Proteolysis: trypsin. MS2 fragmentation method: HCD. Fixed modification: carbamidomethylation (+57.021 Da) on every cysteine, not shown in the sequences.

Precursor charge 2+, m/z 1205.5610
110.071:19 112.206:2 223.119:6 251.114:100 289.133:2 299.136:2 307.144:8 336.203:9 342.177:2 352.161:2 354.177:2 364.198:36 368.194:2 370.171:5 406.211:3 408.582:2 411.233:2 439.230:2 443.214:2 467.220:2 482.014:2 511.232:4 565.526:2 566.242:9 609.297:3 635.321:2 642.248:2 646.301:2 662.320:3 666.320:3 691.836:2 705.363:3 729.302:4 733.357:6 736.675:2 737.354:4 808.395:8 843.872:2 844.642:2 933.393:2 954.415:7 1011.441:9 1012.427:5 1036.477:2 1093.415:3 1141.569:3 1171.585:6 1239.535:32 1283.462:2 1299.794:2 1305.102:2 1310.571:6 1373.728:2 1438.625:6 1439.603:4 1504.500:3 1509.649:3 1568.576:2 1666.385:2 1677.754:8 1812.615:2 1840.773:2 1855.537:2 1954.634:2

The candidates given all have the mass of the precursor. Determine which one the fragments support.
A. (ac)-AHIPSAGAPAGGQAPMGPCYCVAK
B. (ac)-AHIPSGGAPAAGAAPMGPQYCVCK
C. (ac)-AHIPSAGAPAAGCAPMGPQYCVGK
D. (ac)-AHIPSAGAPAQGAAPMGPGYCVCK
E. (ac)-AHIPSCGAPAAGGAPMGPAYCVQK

Option B, (ac)-AHIPSGGAPAAGAAPMGPQYCVCK.

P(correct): 99%
Fragment ions:
| m/z | ion |
|---|---|
| 110.071 | immonium H |
| 223.119 | a2 |
| 251.114 | b2 |
| 289.133 | y2-H2O |
| 299.136 | int PSGG |
| 307.144 | y2 |
| 336.203 | a3 |
| 364.198 | b3 |
| 368.194 | int PAAGA |
| 370.171 | int PSGGA |
| 406.211 | y3 |
| 439.230 | int PAAGAA |
| 511.232 | int PMGPQ |
| 566.242 | y4 |
| 662.320 | b7 |
| 705.363 | a8 |
| 729.302 | y5 |
| 733.357 | b8 |
| 954.415 | y7 |
| 1011.441 | y8 |
| 1171.585 | b14 |
| 1239.535 | y10 |
| 1310.571 | y11 |
| 1438.625 | y13 |
| 1677.754 | y16 |